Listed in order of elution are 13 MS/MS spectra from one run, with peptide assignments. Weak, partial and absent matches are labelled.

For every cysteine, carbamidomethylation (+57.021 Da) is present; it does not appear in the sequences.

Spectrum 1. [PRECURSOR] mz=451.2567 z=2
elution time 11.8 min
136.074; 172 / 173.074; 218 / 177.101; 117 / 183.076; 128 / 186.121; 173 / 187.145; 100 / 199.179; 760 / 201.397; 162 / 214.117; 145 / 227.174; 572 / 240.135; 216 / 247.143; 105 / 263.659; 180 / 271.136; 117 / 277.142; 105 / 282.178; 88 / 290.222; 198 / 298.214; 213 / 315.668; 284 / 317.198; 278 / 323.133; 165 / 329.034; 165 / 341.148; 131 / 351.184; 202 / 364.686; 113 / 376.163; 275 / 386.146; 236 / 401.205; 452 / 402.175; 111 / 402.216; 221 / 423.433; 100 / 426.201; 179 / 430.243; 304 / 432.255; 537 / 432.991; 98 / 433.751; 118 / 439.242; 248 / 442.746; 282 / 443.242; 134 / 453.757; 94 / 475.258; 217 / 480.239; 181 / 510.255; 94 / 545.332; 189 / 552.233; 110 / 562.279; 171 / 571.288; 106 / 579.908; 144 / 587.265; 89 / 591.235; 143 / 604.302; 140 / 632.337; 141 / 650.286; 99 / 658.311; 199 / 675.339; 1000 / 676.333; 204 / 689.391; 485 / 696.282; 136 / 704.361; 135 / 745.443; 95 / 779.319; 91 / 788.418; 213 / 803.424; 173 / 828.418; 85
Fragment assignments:
- a2, 199.18
- b2, 227.17
- b3, 298.21
- precursor-NH3^2, 442.75
- y3, 475.26
- y4, 604.30
- y5-NH3, 658.31
- y5, 675.34
- y6, 788.42
Leading candidate: LLAEK(carb)ER
Match confidence: probable
Modified residues: carbamylation on K5
Calculated monoisotopic mass: 900.5029 Da
Precursor mass error: -4.5 ppm
Explained intensity: 27%
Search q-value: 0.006

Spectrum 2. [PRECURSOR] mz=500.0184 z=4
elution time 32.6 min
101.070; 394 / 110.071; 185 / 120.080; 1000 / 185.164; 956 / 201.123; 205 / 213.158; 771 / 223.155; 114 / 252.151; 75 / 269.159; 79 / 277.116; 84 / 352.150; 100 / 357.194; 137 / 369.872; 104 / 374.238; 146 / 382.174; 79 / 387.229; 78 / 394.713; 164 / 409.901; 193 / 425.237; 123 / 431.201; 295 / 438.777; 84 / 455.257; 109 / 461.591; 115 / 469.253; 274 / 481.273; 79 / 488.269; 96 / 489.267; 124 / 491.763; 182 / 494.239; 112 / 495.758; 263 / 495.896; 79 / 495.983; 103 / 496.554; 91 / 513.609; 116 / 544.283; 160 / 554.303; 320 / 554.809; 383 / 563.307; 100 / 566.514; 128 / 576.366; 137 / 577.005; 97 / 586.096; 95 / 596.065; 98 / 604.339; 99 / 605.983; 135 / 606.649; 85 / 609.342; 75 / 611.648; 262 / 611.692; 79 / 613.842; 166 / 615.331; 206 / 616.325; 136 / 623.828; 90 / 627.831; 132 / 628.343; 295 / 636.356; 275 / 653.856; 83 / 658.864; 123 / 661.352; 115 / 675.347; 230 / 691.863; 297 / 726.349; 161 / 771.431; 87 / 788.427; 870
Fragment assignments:
- imm. Q, 101.07
- imm. H, 110.07
- imm. F, 120.08
- y2-NH3, 277.12
- b10^3, 369.87
- y3, 431.20
- b12^3, 461.59
- b8^2, 469.25
- b4, 488.27
- precursor-NH3^4, 495.76
- y4, 544.28
- b10^2, 554.30
- b10^2 iso1, 554.81
- y5, 615.33
- b11^2, 627.83
- b12^2, 691.86
- y6-NH3, 726.35
Leading candidate: FSRPAQLHIGFQALHQF
Match confidence: favoured

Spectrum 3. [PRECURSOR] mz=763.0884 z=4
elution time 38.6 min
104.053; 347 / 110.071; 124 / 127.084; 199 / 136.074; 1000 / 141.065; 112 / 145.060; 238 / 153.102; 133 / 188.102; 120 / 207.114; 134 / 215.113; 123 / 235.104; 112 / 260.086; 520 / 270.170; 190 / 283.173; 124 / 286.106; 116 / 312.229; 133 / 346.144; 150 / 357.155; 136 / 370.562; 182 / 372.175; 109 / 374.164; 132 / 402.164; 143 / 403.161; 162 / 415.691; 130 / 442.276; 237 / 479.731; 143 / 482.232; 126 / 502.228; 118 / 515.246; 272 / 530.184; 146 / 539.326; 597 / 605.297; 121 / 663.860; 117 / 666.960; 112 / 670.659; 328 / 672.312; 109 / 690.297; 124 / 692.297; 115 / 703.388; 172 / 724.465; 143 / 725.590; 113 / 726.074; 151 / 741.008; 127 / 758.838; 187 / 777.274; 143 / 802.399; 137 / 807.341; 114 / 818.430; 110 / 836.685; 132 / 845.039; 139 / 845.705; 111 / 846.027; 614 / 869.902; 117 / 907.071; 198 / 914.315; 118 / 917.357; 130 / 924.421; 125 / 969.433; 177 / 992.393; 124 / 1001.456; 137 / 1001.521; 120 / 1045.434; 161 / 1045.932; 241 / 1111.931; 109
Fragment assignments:
- imm. M, 104.05
- imm. Y, 136.07
- b2, 145.06
- y2-NH3, 215.11
- b3, 260.09
- y5^2, 270.17
- int. PGK, 283.17
- a5, 374.16
- b5, 402.16
- y4, 442.28
- b6, 515.25
- y5, 539.33
- precursor-NH3^4, 758.84
- y22^3, 845.71
- y24^3, 907.07
- b9, 914.32
Leading candidate: SGDAAIVDM(ox)VPGKPMCVESFSDYPPLGR with a calcium ion in place of two protons (+37.947 Da); the site is not settled
Match confidence: outside chance

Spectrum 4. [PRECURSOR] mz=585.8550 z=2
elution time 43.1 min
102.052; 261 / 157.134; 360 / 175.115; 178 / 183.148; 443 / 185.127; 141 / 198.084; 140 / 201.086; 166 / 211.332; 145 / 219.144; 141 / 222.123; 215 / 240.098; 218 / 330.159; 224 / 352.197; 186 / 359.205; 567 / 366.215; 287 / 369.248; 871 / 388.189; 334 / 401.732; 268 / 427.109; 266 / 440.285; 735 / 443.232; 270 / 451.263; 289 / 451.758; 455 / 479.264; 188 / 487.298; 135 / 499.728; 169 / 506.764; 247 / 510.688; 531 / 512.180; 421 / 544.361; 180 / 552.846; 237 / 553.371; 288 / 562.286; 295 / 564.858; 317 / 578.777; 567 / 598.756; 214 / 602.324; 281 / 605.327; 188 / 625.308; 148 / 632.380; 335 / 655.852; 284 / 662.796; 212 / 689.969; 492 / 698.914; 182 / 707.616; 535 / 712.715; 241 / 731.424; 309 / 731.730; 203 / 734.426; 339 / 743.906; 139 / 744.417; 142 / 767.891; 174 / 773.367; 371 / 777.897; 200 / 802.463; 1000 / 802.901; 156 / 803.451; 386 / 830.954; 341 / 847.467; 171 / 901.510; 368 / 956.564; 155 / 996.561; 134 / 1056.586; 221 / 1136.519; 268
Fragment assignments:
- y3, 359.21
- y6^2, 366.22
- b3, 369.25
- y7^2, 401.73
- b4, 440.29
- y8^2, 451.26
- y4, 487.30
- b5, 553.37
- y6, 731.42
- y7, 802.46
Leading candidate: (carb)-LIVALMKPSR
Match confidence: probable
Modified residues: carbamylation on the N-terminus
Calculated monoisotopic mass: 1169.6954 Da
Precursor mass error: -0.0 ppm
Explained intensity: 25%
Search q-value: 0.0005

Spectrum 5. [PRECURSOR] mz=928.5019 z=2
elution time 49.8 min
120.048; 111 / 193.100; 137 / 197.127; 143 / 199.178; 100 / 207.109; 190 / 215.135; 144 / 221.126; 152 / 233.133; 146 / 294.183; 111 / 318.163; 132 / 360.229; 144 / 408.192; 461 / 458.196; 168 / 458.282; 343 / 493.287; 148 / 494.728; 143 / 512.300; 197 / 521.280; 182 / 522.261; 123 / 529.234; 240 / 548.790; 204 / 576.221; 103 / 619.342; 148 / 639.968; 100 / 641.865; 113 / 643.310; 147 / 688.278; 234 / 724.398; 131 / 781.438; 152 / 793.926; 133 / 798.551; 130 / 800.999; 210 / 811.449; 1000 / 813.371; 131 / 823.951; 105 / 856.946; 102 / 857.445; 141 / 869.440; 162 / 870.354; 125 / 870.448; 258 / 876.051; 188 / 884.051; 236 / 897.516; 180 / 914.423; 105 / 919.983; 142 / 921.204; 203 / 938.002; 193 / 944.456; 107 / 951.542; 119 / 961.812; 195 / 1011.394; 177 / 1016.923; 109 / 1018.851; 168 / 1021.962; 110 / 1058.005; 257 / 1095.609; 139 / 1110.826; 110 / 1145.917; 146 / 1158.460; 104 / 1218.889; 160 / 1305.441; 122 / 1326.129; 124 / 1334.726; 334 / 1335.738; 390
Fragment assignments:
- a2, 207.11
- y4, 458.20
- y5, 529.23
- y15^2, 811.45
- b8-NH3, 857.45
- y8, 869.44
- precursor-NH3^2, 919.98
- y10, 1095.61
Leading candidate: FSPLTTNLINLLAEN(-nh3)GR
Match confidence: outside chance

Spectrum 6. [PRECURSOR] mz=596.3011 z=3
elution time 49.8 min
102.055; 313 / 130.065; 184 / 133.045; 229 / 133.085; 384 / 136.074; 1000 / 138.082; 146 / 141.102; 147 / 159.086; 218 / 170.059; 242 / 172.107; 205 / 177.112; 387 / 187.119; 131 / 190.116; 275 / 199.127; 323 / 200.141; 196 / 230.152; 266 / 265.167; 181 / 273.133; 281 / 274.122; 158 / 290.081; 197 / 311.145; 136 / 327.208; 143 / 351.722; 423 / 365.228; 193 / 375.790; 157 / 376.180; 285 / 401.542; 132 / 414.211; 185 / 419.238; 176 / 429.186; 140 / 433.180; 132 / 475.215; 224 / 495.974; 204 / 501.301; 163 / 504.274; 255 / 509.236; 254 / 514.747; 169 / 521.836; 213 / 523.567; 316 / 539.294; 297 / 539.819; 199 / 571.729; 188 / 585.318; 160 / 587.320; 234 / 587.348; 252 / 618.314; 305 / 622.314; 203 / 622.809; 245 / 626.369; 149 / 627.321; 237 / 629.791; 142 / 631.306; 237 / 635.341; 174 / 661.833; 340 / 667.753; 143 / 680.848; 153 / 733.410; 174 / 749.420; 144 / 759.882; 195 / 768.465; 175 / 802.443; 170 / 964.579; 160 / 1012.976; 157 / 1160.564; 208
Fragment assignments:
- imm. E, 102.06
- a2, 200.14
- b3, 414.21
- y4, 504.27
- y5, 618.31
- b5, 627.32
- y9, 1160.56
Leading candidate: (carb)-AIWNVINWENVTER
Match confidence: uncertain

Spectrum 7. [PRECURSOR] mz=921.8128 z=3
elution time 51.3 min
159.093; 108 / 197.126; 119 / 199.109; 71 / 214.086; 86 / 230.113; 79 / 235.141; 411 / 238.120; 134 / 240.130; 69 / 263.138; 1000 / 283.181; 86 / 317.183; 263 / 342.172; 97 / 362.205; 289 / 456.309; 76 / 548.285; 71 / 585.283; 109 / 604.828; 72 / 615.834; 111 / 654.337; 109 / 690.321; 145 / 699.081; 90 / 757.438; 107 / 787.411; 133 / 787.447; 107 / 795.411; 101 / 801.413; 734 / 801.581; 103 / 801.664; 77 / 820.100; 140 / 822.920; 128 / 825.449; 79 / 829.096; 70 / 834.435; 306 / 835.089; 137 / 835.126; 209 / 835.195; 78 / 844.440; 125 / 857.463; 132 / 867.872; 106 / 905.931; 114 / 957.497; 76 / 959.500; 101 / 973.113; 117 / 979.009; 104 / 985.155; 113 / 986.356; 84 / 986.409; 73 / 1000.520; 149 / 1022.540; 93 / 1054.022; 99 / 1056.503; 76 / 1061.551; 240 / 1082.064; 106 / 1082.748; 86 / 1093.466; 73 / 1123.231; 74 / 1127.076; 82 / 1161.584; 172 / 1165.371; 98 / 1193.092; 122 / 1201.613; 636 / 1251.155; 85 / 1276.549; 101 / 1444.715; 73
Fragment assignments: none
Leading candidate: not identified

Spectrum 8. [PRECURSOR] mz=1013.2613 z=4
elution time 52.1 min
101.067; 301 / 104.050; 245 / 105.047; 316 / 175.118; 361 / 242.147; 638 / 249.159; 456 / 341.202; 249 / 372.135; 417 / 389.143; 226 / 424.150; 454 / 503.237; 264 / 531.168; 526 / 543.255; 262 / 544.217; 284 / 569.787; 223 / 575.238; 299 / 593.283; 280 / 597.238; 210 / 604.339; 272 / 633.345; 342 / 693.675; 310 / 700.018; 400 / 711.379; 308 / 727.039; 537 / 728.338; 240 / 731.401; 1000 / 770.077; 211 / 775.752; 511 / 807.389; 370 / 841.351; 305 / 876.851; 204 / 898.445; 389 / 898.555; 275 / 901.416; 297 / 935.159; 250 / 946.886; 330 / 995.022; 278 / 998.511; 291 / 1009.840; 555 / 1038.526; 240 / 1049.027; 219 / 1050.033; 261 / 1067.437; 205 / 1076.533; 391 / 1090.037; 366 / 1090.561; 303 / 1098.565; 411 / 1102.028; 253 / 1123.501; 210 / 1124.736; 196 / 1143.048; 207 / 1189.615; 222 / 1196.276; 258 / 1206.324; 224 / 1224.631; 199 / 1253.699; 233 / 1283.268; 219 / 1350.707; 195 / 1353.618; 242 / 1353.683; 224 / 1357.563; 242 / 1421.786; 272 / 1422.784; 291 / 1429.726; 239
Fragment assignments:
- imm. M, 104.05
- y1, 175.12
- b2, 242.15
- int. QME, 389.14
- int. MEY, 424.15
- b13^2, 711.38
- b6, 728.34
- y6, 731.40
- b8, 898.45
- y9, 1076.53
- b10-H2O, 1090.56
- y10, 1189.62
- b12, 1350.71
Leading candidate: LQEEIDAVLPNKAPPTYDTVLQMEYLDMVVNETLR with an M+2 precursor
Match confidence: favoured
Alternative assignments: LQEEIDAVLPN(deam)KAPPTYDTVLQMEYLDMVVNETLR with an M+1 precursor (outside chance); LQEEIDAVLPNKAPPTYDTVLQ(deam)MEYLDMVVNETLR with an M+1 precursor (outside chance)
The 1 Da shift has two readings: isotope or deamidation.

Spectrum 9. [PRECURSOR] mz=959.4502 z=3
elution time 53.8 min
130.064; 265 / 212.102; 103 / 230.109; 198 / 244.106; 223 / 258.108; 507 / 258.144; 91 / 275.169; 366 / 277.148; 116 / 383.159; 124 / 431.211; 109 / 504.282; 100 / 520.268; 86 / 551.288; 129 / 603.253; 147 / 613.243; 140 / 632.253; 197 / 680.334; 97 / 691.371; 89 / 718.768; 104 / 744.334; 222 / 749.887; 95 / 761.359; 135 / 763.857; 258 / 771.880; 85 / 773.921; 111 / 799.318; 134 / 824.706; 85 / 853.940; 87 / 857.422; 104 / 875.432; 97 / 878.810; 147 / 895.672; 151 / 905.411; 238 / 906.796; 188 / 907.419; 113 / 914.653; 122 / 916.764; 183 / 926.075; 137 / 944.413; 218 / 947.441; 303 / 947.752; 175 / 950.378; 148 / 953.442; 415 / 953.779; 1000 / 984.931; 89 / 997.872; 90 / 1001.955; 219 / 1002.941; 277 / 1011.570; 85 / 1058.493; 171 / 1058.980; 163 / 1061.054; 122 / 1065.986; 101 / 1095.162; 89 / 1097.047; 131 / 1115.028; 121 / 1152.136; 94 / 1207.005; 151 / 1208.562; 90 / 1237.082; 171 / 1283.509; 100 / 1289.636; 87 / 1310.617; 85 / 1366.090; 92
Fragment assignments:
- b2, 258.11
- y2-NH3, 258.14
- y2, 275.17
- b6-NH3, 744.33
- b6, 761.36
- b7-NH3, 857.42
- y23^3, 916.76
- y16-H2O^2, 944.41
- y16^2, 953.44
- precursor-NH3^3, 953.78
- y17^2, 1001.96
- y18^2, 1058.49
- y19^2, 1115.03
Leading candidate: QEFGWLIPMQLMSYPLSEGQLDQK with a potassium ion in place of a proton (+37.956 Da) (unlocalised)
Match confidence: uncertain

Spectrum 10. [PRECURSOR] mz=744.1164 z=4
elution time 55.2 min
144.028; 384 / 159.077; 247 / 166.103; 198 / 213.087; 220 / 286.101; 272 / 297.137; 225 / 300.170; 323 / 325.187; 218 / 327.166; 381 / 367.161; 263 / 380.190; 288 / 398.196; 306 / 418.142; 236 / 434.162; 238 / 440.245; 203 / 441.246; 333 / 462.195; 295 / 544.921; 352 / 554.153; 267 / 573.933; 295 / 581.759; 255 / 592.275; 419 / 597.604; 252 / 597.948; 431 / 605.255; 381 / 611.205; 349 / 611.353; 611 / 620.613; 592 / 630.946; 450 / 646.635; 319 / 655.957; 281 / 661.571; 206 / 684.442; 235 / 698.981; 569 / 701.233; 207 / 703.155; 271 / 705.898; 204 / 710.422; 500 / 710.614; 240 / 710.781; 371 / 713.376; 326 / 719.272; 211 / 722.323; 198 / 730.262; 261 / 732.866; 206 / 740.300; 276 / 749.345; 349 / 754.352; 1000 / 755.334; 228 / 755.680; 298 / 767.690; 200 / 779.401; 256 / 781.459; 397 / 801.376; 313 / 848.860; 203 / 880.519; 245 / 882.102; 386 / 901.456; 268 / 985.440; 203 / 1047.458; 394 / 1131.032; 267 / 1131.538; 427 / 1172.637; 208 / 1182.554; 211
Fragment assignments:
- b2, 159.08
- b4, 327.17
- b5-H2O, 380.19
- b5, 398.20
- y3, 441.25
- y5, 611.35
- y6, 710.42
- b8, 713.38
- y7, 781.46
- y8, 880.52
- y22^2, 1131.03
- y22^2 iso1, 1131.54
Leading candidate: TGPAATTLPDGAAAESLVESSEVAVIGFFK with a potassium ion in place of a proton (+37.956 Da); the site is not settled
Match confidence: uncertain

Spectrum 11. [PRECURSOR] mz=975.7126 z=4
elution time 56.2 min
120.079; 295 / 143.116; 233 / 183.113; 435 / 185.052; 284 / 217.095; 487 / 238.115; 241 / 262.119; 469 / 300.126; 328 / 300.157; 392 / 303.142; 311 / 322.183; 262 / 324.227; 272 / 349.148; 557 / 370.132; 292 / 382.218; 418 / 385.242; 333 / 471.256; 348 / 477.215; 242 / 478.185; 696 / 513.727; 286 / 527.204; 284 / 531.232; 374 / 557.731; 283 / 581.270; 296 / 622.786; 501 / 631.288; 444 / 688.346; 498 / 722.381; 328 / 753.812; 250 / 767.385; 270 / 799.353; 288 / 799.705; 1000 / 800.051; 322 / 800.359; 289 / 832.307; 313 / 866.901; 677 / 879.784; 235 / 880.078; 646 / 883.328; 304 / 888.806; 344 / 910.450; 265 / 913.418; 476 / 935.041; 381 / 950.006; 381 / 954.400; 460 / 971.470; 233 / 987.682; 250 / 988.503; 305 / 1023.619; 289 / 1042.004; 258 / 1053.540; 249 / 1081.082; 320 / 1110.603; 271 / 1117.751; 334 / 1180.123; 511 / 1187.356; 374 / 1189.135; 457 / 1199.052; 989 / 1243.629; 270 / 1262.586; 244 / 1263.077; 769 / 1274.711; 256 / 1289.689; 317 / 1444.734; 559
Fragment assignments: none
Leading candidate: no confident match

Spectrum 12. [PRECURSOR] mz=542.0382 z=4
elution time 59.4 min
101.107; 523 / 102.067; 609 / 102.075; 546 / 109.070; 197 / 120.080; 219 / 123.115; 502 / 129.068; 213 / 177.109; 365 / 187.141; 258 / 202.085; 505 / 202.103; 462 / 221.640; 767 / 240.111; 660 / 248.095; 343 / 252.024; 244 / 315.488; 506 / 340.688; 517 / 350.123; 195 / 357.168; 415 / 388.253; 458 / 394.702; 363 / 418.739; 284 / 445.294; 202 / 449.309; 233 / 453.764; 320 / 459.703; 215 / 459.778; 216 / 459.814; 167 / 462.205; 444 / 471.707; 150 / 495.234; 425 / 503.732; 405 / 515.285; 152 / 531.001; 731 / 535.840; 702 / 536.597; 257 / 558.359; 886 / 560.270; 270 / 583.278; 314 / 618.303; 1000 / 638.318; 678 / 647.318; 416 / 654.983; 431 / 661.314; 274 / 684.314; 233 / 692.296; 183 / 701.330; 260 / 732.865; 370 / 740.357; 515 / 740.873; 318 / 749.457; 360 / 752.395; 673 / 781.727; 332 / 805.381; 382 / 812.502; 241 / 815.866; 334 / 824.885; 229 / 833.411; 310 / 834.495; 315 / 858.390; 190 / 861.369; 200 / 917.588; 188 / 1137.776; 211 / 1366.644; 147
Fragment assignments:
- imm. K, 101.11
- imm. F, 120.08
- b2, 202.09
- y4, 388.25
- b5, 515.29
- y6, 558.36
- y12-H2O^2, 638.32
- y12^2, 647.32
- y14^2, 752.40
- b12, 1366.64
Leading candidate: NSTIVFPLPIDMLQGIIGAK with a calcium ion in place of two protons (+37.947 Da); the site is not settled
Match confidence: uncertain

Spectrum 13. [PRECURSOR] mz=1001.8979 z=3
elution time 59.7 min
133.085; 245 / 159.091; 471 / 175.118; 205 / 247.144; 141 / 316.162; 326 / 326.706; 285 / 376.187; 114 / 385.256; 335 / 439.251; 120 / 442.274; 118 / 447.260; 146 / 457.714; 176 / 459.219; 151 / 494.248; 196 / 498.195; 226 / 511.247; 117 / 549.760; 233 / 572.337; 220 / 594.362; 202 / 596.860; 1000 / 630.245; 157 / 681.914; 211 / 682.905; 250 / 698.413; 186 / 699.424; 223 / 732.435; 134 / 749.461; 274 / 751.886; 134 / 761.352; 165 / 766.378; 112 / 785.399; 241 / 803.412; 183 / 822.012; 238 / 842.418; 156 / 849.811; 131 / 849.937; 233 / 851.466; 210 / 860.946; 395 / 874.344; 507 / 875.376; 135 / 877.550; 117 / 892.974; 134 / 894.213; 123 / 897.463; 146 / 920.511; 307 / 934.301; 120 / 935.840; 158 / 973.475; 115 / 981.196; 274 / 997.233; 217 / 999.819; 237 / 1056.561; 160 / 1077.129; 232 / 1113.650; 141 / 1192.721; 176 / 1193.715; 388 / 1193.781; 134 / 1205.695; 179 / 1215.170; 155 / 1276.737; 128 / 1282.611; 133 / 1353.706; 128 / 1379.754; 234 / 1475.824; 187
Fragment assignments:
- y1, 175.12
- b2, 247.14
- b3-H2O, 316.16
- y6^2, 326.71
- y3, 385.26
- y4, 442.27
- b4, 447.26
- y11^2, 596.86
- y13^2, 681.91
- y7-NH3, 732.44
- y7, 749.46
- y8, 877.55
- y11, 1192.72
Leading candidate: FVSLEGFAQPVAIFLGIPFAKPPLGPLR with a sodium ion in place of a proton (+21.982 Da) (unlocalised)
Match confidence: uncertain

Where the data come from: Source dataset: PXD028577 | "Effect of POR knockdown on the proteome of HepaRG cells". The sample under study is from Homo sapiens. Proteomic effects of CRISPR/Cas9-mediated POR knockdown in the human hepatic cell line HepaRG were studied. Two independent POR knockdown lines were compared with a vector control line using label-free LC-MS/MS, with three biological replicates each. Experimental condition: strain: HepaRG; material: differentiated HepaRG cells. The enzyme used for digestion was trypsin. Data acquired on 6550 iFunnel Q-TOF LC/MS.